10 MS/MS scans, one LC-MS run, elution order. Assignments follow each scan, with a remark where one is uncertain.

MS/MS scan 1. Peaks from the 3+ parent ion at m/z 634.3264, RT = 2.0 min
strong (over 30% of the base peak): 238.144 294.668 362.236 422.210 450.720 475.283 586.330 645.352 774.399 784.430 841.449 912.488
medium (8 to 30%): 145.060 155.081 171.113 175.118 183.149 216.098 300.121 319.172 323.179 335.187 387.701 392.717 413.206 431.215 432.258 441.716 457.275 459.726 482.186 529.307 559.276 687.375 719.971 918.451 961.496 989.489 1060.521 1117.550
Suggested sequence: [+304.2071]-GP[+15.9949]P[+15.9949]GESGAAGPTGPIGSR (likely)
Fragment ions:
internal SG	145.060
internal GP	155.081
internal IG	171.113
y(1)	175.118
internal SGA	216.098
internal P[+15.9949]GE	300.121
y(3)	319.172
y(7)-H2O++	335.187
b(1)	362.236
y(8)++	392.717
y(4)	432.258
b(2)-H2O	457.275
b(2)	475.283
y(5)	529.307
y(6)	586.330
b(4)	645.352
y(7)	687.375
b(5)	774.399
y(8)	784.430
y(9)	841.449
y(10)	912.488
b(7)	918.451
a(8)	961.496
b(8)	989.489
b(9)	1060.521
b(10)	1117.550

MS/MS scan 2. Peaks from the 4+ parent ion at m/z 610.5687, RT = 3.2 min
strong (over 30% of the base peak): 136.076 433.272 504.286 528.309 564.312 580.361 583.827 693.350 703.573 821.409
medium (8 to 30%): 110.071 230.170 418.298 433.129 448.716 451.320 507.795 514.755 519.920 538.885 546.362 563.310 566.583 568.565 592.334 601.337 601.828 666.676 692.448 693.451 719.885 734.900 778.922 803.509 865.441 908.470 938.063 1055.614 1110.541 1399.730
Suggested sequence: [+304.2071]-QMEQYRDQ[+0.9840]PQHLEK[+304.2071] (very likely)
Modifications: a TMTpro tag on the N-terminus, deamidation on Q8 and a TMTpro tag on K14
Elemental formula: C93[13C]14H169N25[15N]4O33S
Monoisotopic mass: 2438.2509 Da
Fragment ions:
H immonium	110.071
Y immonium	136.076
b(1)	433.272
y(1)	451.320
y(6)++	528.309
b(2)	564.312
y(2)	580.361
y(7)-H2O++	583.827
b(3)	693.350
y(3)	693.451
y(9)-NH3++	719.885
b(4)	821.409
y(11)-NH3++	865.441
y(6)	1055.614

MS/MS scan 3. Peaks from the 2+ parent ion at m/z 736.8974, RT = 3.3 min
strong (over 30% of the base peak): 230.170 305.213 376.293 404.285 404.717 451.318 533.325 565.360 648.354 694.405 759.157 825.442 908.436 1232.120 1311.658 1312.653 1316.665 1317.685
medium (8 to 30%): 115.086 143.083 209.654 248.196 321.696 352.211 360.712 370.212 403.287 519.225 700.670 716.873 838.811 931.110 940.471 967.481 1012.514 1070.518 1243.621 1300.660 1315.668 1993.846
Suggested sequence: [+304.2071]-VEDMENK[+304.2071] (near certain)
Modifications: a TMTpro tag on the N-terminus and a TMTpro tag on K7
Elemental formula: C50[13C]14H107N11[15N]4O21S
Monoisotopic mass: 1471.7838 Da
Fragment ions:
cleaved tag	305.213
a(1)	376.293
b(1)	404.285
y(4)-NH3++	404.717
y(1)	451.318
b(2)	533.325
y(2)	565.360
b(3)	648.354
y(3)	694.405
y(4)	825.442
b(5)	908.436
y(5)	940.471

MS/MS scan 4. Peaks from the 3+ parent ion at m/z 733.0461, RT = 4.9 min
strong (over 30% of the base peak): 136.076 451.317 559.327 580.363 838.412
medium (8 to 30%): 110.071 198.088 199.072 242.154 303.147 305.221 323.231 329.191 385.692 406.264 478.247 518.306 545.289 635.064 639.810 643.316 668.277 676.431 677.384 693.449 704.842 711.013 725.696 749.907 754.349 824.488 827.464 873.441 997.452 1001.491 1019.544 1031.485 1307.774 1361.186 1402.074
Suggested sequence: [+304.2071]-ETSSEYQ[+0.9840]SRMLEK[+304.2071] (very likely)
Modifications: a TMTpro tag on the N-terminus, deamidation on Q7 and a TMTpro tag on K13
Elemental formula: C81[13C]14H155N19[15N]4O33S
Monoisotopic mass: 2196.1229 Da
Fragment ions:
Y immonium	136.076
a(1)	406.264
y(1)	451.317
y(2)	580.363
y(3)	693.449
y(4)	824.488
b(5)	838.412
y(12)-H2O++	873.441

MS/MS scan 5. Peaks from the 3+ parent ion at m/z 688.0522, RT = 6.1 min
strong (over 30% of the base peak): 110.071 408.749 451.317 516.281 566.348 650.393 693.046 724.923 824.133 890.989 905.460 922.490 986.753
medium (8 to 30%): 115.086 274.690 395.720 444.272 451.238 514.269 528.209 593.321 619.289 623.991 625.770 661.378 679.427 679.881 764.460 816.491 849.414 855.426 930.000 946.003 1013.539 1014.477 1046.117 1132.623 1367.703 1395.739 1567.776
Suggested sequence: [+304.2071]-GAEVEDLRAHIDK[+304.2071] isolated at M+1 (very likely)
Modifications: a TMTpro tag on the N-terminus and a TMTpro tag on K13
Elemental formula: C77[13C]14H151N21[15N]4O28
Monoisotopic mass: 2060.1511 Da
Fragment ions:
H immonium	110.071
y(4)++	408.749
y(5)++	444.272
y(1)	451.317
y(2)	566.348
b(4)	661.378
y(3)	679.427
y(4)	816.491
b(6)	905.460

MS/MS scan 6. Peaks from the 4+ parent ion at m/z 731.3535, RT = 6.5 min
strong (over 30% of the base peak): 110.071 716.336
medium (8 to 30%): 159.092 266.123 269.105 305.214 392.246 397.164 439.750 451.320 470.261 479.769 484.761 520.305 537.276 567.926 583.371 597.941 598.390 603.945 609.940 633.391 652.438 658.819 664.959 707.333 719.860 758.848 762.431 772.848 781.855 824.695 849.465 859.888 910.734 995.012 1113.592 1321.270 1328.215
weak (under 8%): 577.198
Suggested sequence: [+304.2071]-SQLESHSDQN[-17.0265]MHQAEEWFK[+304.2071] (likely)
Fragment ions:
H immonium	110.071
W immonium	159.092
internal HQ	266.123
internal MH	269.105
cleaved tag	305.214
b(1)	392.246
internal MHQ	397.164
y(1)	451.320
b(6)-H2O++	484.761
b(2)	520.305
b(7)++	537.276
y(2)	598.390
b(13)+++	603.945
b(3)	633.391
b(9)++	658.819
b(10)++	707.333
b(4)	762.431
b(11)++	772.848
b(18)+++	824.695
b(5)	849.465
y(6)	1113.592

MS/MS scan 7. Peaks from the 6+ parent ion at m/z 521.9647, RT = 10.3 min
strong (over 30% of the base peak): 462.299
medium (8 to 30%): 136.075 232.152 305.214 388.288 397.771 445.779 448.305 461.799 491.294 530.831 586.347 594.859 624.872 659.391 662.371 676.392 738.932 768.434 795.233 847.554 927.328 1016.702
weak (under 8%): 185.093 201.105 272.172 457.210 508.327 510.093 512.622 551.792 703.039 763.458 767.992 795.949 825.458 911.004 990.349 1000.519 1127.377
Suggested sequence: [+304.2071]-WK[+304.2071]PPMIDNPSYQGIWK[+304.2071]PR isolated at M+1 (near certain)
Modifications: a TMTpro tag on the N-terminus, a TMTpro tag on K2 and a TMTpro tag on K16
Elemental formula: C128[13C]21H228N30[15N]6O34S
Monoisotopic mass: 3124.7466 Da
Fragment ions:
Y immonium	136.075
internal PS	185.093
y(2)	272.172
cleaved tag	305.214
y(4)++	445.779
internal PMID	457.210
b(2)++	462.299
b(1)	491.294
y(10)+++	512.622
y(6)++	530.831
y(7)-NH3++	586.347
y(7)++	594.859
b(5)++	624.872
y(8)++	676.392
b(7)++	738.932
y(10)++	768.434
b(8)++	795.949
y(11)++	825.458

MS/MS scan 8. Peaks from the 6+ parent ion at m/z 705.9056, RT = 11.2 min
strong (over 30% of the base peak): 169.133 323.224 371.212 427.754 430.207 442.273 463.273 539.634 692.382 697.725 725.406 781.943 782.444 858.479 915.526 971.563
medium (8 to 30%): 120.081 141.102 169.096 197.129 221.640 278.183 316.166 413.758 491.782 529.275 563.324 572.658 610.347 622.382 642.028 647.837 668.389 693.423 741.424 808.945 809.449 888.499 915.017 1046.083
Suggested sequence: [+304.2071]-PYGLPVHGGPGVQLC[+57.0215]ITDVLPILAK[+304.2071]MLHGHK[+304.2071] (long shot)
Fragment ions:
b(8)++	563.324
y(4)	782.444

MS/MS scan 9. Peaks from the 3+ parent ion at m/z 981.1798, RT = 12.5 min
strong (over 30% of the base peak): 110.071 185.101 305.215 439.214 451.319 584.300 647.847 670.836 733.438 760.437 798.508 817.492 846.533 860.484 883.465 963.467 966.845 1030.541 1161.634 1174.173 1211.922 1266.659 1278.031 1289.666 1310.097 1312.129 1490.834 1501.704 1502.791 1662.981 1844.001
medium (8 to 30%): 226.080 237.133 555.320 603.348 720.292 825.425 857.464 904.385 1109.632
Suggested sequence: [+304.2071]-DIISIAEDEDLRVHFEESSK[+304.2071] isolated at M+1 (likely)
Fragment ions:
H immonium	110.071
cleaved tag	305.215
y(1)	451.319
y(7)++	584.300
b(4)	733.438
b(5)	846.533
y(5)	883.465
y(6)	1030.541
b(8)	1161.634
y(8)	1266.659

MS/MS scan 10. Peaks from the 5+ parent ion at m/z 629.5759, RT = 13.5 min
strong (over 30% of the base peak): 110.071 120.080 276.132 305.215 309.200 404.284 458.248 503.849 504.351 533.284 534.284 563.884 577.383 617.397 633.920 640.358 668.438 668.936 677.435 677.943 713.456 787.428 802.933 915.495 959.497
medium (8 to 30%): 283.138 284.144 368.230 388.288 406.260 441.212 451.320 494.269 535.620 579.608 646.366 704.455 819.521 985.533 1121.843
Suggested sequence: [+304.2071]-K[+304.2071]LVGFISAIPANIHIYDTEK[+304.2071] isolated at M+2 (likely)
Fragment ions:
H immonium	110.071
F immonium	120.080
internal PAN	283.138
cleaved tag	305.215
y(1)	451.320
b(4)++	503.849
b(4)++ iso1	504.351
internal PANIH	533.284
internal PANIH iso1	534.284
y(11)+++	535.620
b(5)++	577.383
b(6)++	633.920
internal PANIHI	646.366
b(7)-H2O++	668.438
b(7)-NH3++	668.936
b(7)++	677.435
b(7)++ iso1	677.943
b(8)-NH3++	704.455
y(11)++	802.933
y(5)	959.497

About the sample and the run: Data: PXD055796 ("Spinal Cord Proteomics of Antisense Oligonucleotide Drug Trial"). The sample under study is from Homo sapiens. Sample conditions: run type: fraction series; material: spinal cord tissue; extract: high-pH reversed-phase peptide fraction; fraction: 54. Digestion: trypsin. Peptides were fragmented with HCD and the spectra were recorded on Orbitrap Astral.